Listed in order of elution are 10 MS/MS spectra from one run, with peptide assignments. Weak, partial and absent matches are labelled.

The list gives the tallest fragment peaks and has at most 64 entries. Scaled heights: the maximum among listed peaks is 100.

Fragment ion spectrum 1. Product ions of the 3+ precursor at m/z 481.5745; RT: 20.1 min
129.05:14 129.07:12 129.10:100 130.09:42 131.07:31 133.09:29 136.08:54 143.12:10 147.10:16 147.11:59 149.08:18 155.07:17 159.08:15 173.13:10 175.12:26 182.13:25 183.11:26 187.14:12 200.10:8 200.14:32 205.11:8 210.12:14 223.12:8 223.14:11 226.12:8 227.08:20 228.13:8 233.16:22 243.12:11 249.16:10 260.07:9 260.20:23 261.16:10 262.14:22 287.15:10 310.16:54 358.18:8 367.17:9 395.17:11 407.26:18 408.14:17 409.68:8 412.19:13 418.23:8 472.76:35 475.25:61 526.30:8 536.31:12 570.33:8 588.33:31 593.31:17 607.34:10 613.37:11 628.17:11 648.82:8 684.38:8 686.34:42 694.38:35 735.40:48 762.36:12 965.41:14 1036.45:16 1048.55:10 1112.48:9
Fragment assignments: 147.11 = y1 +K; 260.20 = y2 +L; 407.26 = y3 +F; 536.31 = y4 +E; 607.34 = y5 +A; 694.38 = y6 +S; 1048.55 = y7 +K[Biotin]; 593.31 = y8(2+) +H; 686.34 = y10(2+) +GE; 129.07 = b2 +AG; 395.17 = b4 +EH; 1036.45 = b8; 129.10 = y1-18; 130.09 = y1-17; 648.82 = y9-18(2+); 409.68 = b6-18(2+); 367.17 = a4
Assignment: AGEHK[Biotin]SAEFLK, 90%
Share of listed intensity explained: 33%
Bonds covered: 10 of 10
Taxon: Drosophila melanogaster
Order not fixed by the main ion series: none

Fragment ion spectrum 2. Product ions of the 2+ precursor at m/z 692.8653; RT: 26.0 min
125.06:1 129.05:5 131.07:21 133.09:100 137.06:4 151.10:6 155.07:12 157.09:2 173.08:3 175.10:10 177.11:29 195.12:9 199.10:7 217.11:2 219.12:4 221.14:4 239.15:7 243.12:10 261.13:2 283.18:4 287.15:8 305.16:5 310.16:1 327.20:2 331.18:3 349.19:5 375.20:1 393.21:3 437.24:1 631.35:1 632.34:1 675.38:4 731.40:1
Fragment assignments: 632.34 = y6; 731.40 = y7 +V
Assignment: LADK[Biotin]VEASLGR, 40%

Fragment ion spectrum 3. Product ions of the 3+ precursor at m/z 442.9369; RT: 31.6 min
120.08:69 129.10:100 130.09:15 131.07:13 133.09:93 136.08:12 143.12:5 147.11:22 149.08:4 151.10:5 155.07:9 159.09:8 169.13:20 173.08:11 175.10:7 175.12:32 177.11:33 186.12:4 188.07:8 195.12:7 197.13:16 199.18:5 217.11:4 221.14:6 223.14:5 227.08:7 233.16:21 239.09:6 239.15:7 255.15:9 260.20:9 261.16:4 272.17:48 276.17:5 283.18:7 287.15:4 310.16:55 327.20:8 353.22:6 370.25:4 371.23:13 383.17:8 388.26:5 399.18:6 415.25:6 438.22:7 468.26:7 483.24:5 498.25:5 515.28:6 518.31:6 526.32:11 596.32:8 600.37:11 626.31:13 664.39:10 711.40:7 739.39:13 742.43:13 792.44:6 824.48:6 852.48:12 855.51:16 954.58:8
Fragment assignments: 147.11 = y1 +K; 260.20 = y2 +L; 388.26 = y3 +Q; 742.43 = y4 +K[Biotin]; 855.51 = y5 +L; 954.58 = y6 +V; 526.32 = y7(2+) +P; 276.17 = b2 +FK; 129.10 = y1-18; 130.09 = y1-17; 370.25 = y3-18; 371.23 = y3-17; 596.32 = internal LK[Biotin]Q; 664.39 = internal PVLK[Biotin]; 792.44 = internal PVLK[Biotin]Q; 120.08 = imm. F
Assignment: FKPVLK[Biotin]QLK, 90%
Share of listed intensity explained: 34%
Bonds covered: 7 of 8
Taxon: Drosophila melanogaster
Order not fixed by the main ion series: F1-K2

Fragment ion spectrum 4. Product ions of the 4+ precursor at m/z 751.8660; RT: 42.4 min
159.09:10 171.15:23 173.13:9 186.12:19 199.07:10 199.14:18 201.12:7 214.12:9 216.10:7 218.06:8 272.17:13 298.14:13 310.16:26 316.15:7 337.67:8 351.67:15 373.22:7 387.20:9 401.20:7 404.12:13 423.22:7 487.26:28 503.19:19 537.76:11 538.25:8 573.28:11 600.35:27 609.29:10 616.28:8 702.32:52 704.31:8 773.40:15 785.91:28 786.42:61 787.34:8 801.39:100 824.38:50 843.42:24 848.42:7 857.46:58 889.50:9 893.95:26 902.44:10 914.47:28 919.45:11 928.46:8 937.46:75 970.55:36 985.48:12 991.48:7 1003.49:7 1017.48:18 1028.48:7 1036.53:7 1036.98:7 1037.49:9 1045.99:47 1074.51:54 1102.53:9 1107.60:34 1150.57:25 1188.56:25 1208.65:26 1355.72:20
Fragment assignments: 272.17 = y2 +PR; 373.22 = y3 +T; 487.26 = y4 +N; 600.35 = y5 +I; 786.42 = y6 +W; 857.46 = y7 +A; 970.55 = y8 +L; 1107.60 = y9 +H; 1208.65 = y10 +T; 1355.72 = y11 +F; 785.91 = y13(2+) +SQ; 843.42 = y14(2+) +D; 893.95 = y15(2+) +T; 937.46 = y16(2+) +S; 1017.48 = y17(2+) +C[Carbamidomethyl]; 1045.99 = y18(2+) +G; 1102.53 = y19(2+) +I; 573.28 = b4; 702.32 = b5 +E; 351.67 = b5(2+); 801.39 = b6 +V; 401.20 = b6(2+); 914.47 = b7 +I; 928.46 = y16-18(2+); 1036.98 = y18-18(2+); 773.40 = a6; 216.10 = internal SQ; 218.06 = internal GC[Carbamidomethyl]; 404.12 = internal NC[Carbamidomethyl]E; 503.19 = internal NC[Carbamidomethyl]EV; 159.09 = imm. W; 1037.49 = y18-18(2+) isotope
Assignment: K[Carbamidomethyl]INC[Carbamidomethyl]EVIGC[Carbamidomethyl]STDSQFTHLAWINTPR, 55%; [Carbamidomethyl]-KINC[Carbamidomethyl]EVIGC[Carbamidomethyl]STDSQFTHLAWINTPR, 35%
The fragments leave the site open.

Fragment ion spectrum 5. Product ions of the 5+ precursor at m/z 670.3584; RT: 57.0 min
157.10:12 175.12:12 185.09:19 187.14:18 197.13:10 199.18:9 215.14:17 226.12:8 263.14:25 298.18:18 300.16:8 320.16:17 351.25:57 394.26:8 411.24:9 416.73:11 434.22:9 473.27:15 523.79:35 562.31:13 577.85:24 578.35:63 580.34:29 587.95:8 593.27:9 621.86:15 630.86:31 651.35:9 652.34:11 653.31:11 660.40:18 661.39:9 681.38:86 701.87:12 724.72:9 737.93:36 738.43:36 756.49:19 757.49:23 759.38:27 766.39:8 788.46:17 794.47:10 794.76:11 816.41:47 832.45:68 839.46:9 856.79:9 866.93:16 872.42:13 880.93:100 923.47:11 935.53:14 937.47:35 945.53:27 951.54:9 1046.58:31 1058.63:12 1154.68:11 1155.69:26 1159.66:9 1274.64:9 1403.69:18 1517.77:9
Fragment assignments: 175.12 = y1 +R; 434.22 = y3 +C[Carbamidomethyl]V; 562.31 = y4 +K; 661.39 = y5 +V; 832.45 = y7 +GN; 416.73 = y7(2+); 945.53 = y8 +I; 473.27 = y8(2+); 1046.58 = y9 +T; 523.79 = y9(2+); 1159.66 = y10 +L; 580.34 = y10(2+); 630.86 = y11(2+) +T; 681.38 = y12(2+) +T; 737.93 = y13(2+) +I; 794.47 = y14(2+) +L; 651.35 = b11(2+); 701.87 = b12(2+) +T; 1517.77 = b13 +D; 759.38 = b13(2+); 816.41 = b14(2+) +N; 880.93 = b15(2+) +E; 937.47 = b16(2+) +L; 320.16 = b6-18(2+); 872.42 = b15-17(2+); 187.14 = internal TI-28; 197.13 = internal TI-18; 215.14 = internal TI; 300.16 = internal PTT; 738.43 = y13(2+) isotope
Assignment: [Carbamidomethyl]-GDKPTTIVREFTDNELITTLTIGNVKC[Carbamidomethyl]VR, 45%; GDK[Carbamidomethyl]PTTIVREFTDNELITTLTIGNVKC[Carbamidomethyl]VR, 15%
The fragments leave the site open.

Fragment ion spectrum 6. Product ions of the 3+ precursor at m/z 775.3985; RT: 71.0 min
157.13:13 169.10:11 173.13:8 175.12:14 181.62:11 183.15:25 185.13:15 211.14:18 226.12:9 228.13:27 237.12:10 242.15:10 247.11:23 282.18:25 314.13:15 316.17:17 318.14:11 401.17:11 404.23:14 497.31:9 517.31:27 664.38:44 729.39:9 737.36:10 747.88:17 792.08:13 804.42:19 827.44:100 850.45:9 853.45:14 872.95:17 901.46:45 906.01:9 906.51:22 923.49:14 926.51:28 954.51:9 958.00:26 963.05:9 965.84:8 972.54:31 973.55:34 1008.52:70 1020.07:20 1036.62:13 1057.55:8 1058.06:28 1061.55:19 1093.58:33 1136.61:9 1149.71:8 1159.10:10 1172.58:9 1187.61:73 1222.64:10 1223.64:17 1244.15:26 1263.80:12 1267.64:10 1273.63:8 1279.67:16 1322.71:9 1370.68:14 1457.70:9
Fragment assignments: 175.12 = y1 +R; 404.23 = y3 +QT; 517.31 = y4 +I; 664.38 = y5 +F; 827.44 = y6 +Y; 926.51 = y7 +V; 1057.55 = y8 +M; 1172.58 = y9 +D; 1273.63 = y10 +T; 1370.68 = y11 +P; 1457.70 = y12 +S; 185.13 = b2 +AL; 316.17 = b3 +M; 954.51 = b10; 1267.64 = b13 +PTD; 737.36 = b8-17; 850.45 = b9-17; 157.13 = a2; 314.13 = internal PTD; 401.17 = internal SPTD
Assignment: ALMIGNGPISPTDMVYFIQTR, 99%
Share of listed intensity explained: 31%
Bonds covered: 13 of 20
Peptide ends: one end was not made by the enzyme
Order not fixed by the main ion series: A1-L2, I4-I9, Q19-T20

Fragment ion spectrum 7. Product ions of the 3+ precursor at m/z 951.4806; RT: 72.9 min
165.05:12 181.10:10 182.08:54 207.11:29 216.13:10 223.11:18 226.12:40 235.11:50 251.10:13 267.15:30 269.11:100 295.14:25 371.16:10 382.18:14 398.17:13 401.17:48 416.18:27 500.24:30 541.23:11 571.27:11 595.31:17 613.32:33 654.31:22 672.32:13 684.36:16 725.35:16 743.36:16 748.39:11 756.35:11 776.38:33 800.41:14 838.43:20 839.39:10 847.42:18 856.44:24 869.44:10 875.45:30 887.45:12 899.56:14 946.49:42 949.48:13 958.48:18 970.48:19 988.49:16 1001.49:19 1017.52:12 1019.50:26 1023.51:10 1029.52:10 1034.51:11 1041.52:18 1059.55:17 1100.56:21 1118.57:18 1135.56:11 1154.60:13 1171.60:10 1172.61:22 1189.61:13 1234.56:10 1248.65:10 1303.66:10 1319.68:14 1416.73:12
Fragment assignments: 182.08 = y1 +Y; 269.11 = y2 +S; 416.18 = y3 +F; 1234.56 = y11; 725.35 = y13(2+) +SK; 743.36 = b8; 856.44 = b9 +L; 1019.50 = b10 +Y; 1118.57 = b11 +V; 1189.61 = b12 +A; 251.10 = y2-18; 398.17 = y3-18; 226.12 = b3-18; 838.43 = b9-18; 1001.49 = b10-18; 1100.56 = b11-18; 1171.60 = b12-18; 1029.52 = b21-18(2+); 216.13 = a3; 371.16 = internal PDGT; 382.18 = internal FFS; 401.17 = internal PTSD; 500.24 = internal PTSDV; 613.32 = internal PTSDVL
Assignment: ATAPTSDVLYVALTSKPDGTSTLFFSY, 90%
Share of listed intensity explained: 46%
Bonds covered: 10 of 26
Peptide ends: one end was not made by the enzyme
Order not fixed by the main ion series: A1-V8, L13-T14, S15-K16, P17-F24

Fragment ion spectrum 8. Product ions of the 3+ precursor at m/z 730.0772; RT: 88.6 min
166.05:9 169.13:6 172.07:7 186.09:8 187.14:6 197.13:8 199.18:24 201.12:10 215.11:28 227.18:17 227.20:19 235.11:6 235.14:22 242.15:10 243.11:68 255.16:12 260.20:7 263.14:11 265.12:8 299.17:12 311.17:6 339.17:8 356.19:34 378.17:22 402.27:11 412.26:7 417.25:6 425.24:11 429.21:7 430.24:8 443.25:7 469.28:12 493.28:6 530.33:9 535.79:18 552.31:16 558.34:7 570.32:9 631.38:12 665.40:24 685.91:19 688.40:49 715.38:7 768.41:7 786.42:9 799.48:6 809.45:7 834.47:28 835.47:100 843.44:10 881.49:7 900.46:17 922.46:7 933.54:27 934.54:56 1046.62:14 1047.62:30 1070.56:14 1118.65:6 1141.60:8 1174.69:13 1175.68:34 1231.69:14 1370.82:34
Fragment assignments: 260.20 = y2 +IK; 402.27 = y4 +AA; 530.33 = y5 +Q; 631.38 = y6 +T; 688.40 = y7 +G; 835.47 = y8 +F; 934.54 = y9 +V; 1047.62 = y10 +L; 1118.65 = y11 +A; 1175.68 = y12 +G; 172.07 = b1 +[Carbamidomethyl]-N; 243.11 = b2 +A; 356.19 = b3 +I; 469.28 = b4 +I; 570.32 = b5 +T; 843.44 = b7 +LC[Carbamidomethyl]; 900.46 = b8 +G; 1070.56 = b10 +IG; 1141.60 = b11 +A; 339.17 = b3-17; 552.31 = b5-18; 665.40 = b6-18; 215.11 = a2; 199.18 = internal II-28; 227.18 = internal II; 242.15 = internal IGA; 299.17 = internal GIGA; 417.25 = internal LVFG
Assignment: [Carbamidomethyl]-NAIITLC[Carbamidomethyl]GIGALVFGTQAAIK, 85%
Share of listed intensity explained: 60%
Bonds covered: 17 of 20
Taxon: Drosophila melanogaster
Order not fixed by the main ion series: L6-C7, I20-K21

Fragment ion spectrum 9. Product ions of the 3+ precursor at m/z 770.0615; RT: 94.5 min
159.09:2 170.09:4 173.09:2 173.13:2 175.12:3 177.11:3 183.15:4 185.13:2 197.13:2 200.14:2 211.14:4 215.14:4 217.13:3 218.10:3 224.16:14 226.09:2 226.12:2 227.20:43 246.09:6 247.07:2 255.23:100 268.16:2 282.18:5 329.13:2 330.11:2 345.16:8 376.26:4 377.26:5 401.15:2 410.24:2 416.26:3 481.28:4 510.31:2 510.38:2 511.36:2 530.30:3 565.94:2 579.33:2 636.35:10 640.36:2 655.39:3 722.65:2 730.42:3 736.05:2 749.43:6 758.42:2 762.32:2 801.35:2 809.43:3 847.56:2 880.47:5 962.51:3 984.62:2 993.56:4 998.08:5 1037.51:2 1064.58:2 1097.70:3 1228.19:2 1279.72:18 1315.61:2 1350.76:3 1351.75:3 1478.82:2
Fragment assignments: 175.12 = y1 +R; 416.26 = y4 +GIA; 579.33 = y5 +Y; 636.35 = y6 +G; 749.43 = y7 +L; 880.47 = y8 +M; 993.56 = y9 +L; 1064.58 = y10 +A; 247.07 = b2 +MD; 801.35 = b8; 1315.61 = b14; 330.11 = b3-18; 401.15 = b4-18
Assignment: MDTAPDAVLSAATALMLGYGIAR, 90%
Share of listed intensity explained: 13%
Bonds covered: 10 of 22
Peptide ends: one end was not made by the enzyme
Order not fixed by the main ion series: M1-D2, T3-V8, L9-T13, G20-A22

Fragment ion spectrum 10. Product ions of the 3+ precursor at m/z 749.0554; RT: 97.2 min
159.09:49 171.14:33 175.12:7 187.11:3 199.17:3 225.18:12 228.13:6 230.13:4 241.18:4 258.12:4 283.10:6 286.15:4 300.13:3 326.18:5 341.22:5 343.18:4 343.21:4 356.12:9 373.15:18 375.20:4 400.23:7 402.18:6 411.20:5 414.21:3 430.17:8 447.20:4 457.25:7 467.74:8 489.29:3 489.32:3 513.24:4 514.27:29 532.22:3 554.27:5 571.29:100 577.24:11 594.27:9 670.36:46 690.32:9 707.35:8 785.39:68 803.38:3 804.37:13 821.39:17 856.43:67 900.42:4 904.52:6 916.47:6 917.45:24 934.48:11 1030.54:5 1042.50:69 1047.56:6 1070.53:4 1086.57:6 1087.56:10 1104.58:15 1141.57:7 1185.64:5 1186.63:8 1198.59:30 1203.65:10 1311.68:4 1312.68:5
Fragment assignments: 175.12 = y1 +R; 343.21 = y3 +PA; 400.23 = y4 +G; 457.25 = y5 +G; 514.27 = y6 +G; 571.29 = y7 +G; 670.36 = y8 +V; 785.39 = y9 +D; 856.43 = y10 +A; 1042.50 = y11 +W; 1141.57 = y12 +V; 1198.59 = y13 +G; 1311.68 = y14 +L; 1030.54 = y20(2+); 300.13 = b3 +QGN; 447.20 = b4 +F; 594.27 = b5 +F; 707.35 = b6 +I; 821.39 = b7 +N; 934.48 = b8 +L; 1047.56 = b9 +L; 1104.58 = b10 +G; 1203.65 = b11 +V; 326.18 = y3-17; 554.27 = y7-17; 513.24 = y11-17(2+); 283.10 = b3-17; 430.17 = b4-17; 577.24 = b5-17; 690.32 = b6-17; 803.38 = b7-18; 804.37 = b7-17; 916.47 = b8-18; 917.45 = b8-17; 1086.57 = b10-18; 1087.56 = b10-17; 1185.64 = b11-18; 1186.63 = b11-17; 228.13 = internal IN; 230.13 = internal WA-28; 258.12 = internal WA; 286.15 = internal VW; 341.22 = internal INL; 343.18 = internal GVW; 373.15 = internal WAD; 375.20 = internal FIN; 414.21 = internal GVWA; 159.09 = imm. W; 1312.68 = y14 isotope
Assignment: QGNFFINLLGVWADVGGGGPAR, 99%
Share of listed intensity explained: 88%
Bonds covered: 19 of 21
Peptide ends: one end was not made by the enzyme
Order not fixed by the main ion series: Q1-G2, P20-A21

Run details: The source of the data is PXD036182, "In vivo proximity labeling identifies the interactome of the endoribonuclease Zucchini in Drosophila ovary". Organism of origin: Drosophila melanogaster. Recorded for this sample: material: ovary; genotype: transgenic Zucchini-TurboID; treatment: bait: Zucchini-TurboID; extract: streptavidin-enriched biotinylated peptides. For digestion, trypsin was used. MS2 spectra: HCD, acquired on Orbitrap Eclipse.